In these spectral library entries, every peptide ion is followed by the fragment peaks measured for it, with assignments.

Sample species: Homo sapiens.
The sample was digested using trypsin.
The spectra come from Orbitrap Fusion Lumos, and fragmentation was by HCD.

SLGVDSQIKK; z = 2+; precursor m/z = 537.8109
129.102	16	y1-H2O+
173.128	77	a2+
175.119	10	?
178.281	11	?
201.123	24	b2+
258.145	16	b3+
275.208	7	y2+
359.204	17	?
418.204	6	?
437.753	26	y8++
456.257	7	?
489.884	7	?
493.550	10	?
493.884	6	?
494.295	9	y9++
499.551	7	?
504.879	21	?
505.213	16	?
508.879	13	?
509.213	10	?
510.882	22	?
511.215	23	?
514.258	21	?
514.883	21	?
515.216	20	?
520.886	16	?
521.219	14	?
528.799	12	?
529.293	7	precursor-NH3++
603.382	11	y5+
614.799	8	?
624.292	8	?
657.835	7	?
663.341	9	?
699.852	16	?
718.409	32	y6+
722.357	9	?
757.365	19	?
874.498	100	y8+
970.492	12	?
Estimated probability: 99%

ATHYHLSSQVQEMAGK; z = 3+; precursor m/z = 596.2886
129.102	19	y1-H2O+
147.112	35	y1+
204.134	43	y2+
275.171	37	y3+
305.639	22	b5++
310.150	16	b3+
357.249	60	?
362.182	35	b6++
405.698	41	b7++
406.211	36	y4+
427.201	17	?
440.208	17	b8-H2O++
457.727	34	?
458.297	17	?
499.245	30	?
504.238	59	b9-H2O++
513.243	62	b9++
535.254	52	y5+
547.271	19	?
562.777	19	b10++
582.278	23	a5+
590.614	28	precursor-NH3+++
610.273	61	b5+
645.302	17	y6-H2O+
646.287	55	y6-NH3+
663.313	100	y6+
691.328	21	b12++
723.357	28	b6+
762.381	86	y7+
773.422	18	?
807.888	36	y14++
810.389	17	b7+
873.413	22	y8-NH3+
879.410	16	b8-H2O+
890.439	23	y8+
977.471	48	y9+
1007.470	18	b9-H2O+
1025.480	37	b9+
1064.504	46	y10+
1124.546	26	b10+
Estimated probability: 99%